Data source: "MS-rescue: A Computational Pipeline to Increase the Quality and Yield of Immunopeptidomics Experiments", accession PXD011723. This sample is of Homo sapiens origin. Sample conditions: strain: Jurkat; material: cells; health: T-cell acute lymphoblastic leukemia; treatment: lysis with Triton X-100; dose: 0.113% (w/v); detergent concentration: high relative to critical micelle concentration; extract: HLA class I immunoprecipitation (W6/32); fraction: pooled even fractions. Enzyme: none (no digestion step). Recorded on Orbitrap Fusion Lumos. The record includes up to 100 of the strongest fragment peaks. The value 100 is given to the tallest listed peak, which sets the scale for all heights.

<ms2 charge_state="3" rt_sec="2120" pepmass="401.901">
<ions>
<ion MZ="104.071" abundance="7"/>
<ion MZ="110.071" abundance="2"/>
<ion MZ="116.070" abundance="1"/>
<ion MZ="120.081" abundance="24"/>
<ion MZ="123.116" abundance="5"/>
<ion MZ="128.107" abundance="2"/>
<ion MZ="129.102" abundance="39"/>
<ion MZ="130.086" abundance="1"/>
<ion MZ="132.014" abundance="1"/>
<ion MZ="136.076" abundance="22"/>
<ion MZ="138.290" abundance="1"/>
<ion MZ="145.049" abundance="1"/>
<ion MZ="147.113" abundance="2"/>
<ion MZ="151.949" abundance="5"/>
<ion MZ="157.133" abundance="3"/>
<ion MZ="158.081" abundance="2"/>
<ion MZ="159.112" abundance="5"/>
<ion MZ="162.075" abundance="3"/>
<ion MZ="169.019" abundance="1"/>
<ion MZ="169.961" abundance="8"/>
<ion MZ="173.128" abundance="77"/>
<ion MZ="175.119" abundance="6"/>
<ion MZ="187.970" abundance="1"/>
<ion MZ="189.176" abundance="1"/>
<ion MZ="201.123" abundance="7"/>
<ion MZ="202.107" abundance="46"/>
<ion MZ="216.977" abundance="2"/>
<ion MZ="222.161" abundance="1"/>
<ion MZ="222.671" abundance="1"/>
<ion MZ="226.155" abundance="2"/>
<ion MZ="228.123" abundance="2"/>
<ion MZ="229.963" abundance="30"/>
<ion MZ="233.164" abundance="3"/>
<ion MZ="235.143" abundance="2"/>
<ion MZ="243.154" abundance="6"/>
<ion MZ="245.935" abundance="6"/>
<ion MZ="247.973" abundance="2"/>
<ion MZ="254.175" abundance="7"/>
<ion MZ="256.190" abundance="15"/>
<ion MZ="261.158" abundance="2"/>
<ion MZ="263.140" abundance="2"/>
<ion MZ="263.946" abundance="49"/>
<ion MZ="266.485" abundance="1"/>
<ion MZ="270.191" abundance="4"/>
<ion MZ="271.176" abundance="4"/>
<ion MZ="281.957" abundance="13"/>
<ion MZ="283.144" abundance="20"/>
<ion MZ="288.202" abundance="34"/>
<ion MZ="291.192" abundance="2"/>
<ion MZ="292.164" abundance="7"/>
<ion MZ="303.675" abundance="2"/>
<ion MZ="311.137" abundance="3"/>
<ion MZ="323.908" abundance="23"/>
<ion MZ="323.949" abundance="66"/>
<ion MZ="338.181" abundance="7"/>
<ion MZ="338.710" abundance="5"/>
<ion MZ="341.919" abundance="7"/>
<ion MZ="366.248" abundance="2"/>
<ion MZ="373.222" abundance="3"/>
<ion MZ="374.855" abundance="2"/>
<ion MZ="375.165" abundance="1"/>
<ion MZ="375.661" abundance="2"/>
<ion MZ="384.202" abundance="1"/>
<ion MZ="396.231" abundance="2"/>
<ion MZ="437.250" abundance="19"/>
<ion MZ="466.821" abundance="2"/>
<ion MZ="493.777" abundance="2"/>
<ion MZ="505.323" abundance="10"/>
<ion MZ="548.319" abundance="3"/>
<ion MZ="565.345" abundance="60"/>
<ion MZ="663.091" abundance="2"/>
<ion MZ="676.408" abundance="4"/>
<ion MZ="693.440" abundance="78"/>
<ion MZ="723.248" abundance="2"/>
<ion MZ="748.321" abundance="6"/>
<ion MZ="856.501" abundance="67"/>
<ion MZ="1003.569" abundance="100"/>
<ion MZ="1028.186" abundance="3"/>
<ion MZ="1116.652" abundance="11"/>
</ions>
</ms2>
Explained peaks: y1 = 175.119, y2 = 338.181, y3 = 437.250, y4 = 565.345, y5 = 693.440, y6 = 856.501, y7 = 1003.569, y8 = 1116.652, b2 = 201.123, y4-17 = 548.319, y5-17 = 676.408, y5-17^2 = 338.710, y7-17^2 = 493.777, a2 = 173.128, internal-LF-28 = 233.164, internal-VY-28 = 235.143, internal-LF = 261.158, internal-VY = 263.140, internal-FY-28 = 283.144, internal-YK = 292.164, internal-FY = 311.137, imm F = 120.081, imm Y = 136.076
Putative IDs: {"SLFYKKVYR": "almost certain"}
PTMs: none
Theoretical neutral mass: 1202.6812 Da
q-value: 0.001
Measured neutral mass: 1202.681 Da
Stretches of unproven order: none